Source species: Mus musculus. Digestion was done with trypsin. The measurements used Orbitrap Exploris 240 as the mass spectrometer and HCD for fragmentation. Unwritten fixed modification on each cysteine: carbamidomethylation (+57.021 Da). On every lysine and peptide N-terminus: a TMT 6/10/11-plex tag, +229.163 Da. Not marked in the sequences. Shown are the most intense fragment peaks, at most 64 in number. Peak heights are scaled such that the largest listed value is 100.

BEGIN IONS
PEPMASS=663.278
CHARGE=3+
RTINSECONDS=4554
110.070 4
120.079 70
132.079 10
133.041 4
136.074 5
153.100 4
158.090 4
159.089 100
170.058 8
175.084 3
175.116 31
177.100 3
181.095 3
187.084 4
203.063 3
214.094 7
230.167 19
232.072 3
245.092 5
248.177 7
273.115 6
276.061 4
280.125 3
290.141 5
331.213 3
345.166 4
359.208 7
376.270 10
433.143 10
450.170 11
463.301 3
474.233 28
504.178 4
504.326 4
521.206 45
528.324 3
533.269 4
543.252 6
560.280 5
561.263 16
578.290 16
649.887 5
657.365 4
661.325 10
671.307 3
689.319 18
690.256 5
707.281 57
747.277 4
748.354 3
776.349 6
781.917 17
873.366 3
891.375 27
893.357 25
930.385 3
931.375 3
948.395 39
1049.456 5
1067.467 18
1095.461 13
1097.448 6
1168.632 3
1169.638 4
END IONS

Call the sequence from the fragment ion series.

Converting the precursor at m/z 663.278 (3+) to neutral mass gives 1986.812 Da.

The y ions, taken from the C-terminus, build up from water plus a proton (19.018):
y1 175.116: +156.098 = R
y2 290.141: +115.025 = D
y3 450.170: +160.029 = C(+57.02)
y4 521.206: +71.036 = A
y5 707.281: +186.075 = W
y6 893.357: +186.076 = W
y8 1097.448: +204.091 = perhaps F + G (order unknown)
Gap between the last y ion and the whole peptide (MH+): 890.37 = an unassigned stretch

Series: b; read from: N-terminus; start: a proton (1.007):
b1 359.208: +358.201 = E with the terminal +229.16
b2 474.233: +115.025 = D
b3 561.263: +87.030 = S
b4 689.319: +128.056 = Q
b5 776.349: +87.030 = S
b6 891.375: +115.026 = D
b7 948.395: +57.020 = G
b8 1095.461: +147.066 = F

Matched to EDSQSDGFWWACDR, 1986.837 Da calc.

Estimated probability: 0.99
Peak annotations:
| m/z | ion |
|---|---|
| 120.08 | imm F |
| 133.04 | imm C(cam) |
| 158.09 | y1-NH3+ |
| 159.09 | imm W |
| 175.12 | y1+ |
| 203.06 | int DS |
| 230.17 | whole tag |
| 232.07 | int AC |
| 273.12 | y2-NH3+ |
| 276.06 | int CD |
| 290.14 | y2+ |
| 331.21 | a1+ |
| 359.21 | b1+ |
| 433.14 | y3-NH3+ |
| 450.17 | y3+ |
| 474.23 | b2+ |
| 504.18 | y4-NH3+ |
| 521.21 | y4+ |
| 533.27 | a3+ |
| 543.25 | b3-H2O+ |
| 561.26 | b3+ |
| 661.33 | a4+ |
| 671.31 | b4-H2O+ |
| 689.32 | b4+ |
| 690.26 | y5-NH3+ |
| 707.28 | y5+ |
| 748.35 | a5+ |
| 776.35 | b5+ |
| 873.37 | b6-H2O+ |
| 891.38 | b6+ |
| 893.36 | y6+ |
| 930.39 | b7-H2O+ |
| 931.38 | b7-NH3+ |
| 948.40 | b7+ |
| 1067.47 | a8+ |
| 1095.46 | b8+ |
| 1097.45 | y8+ |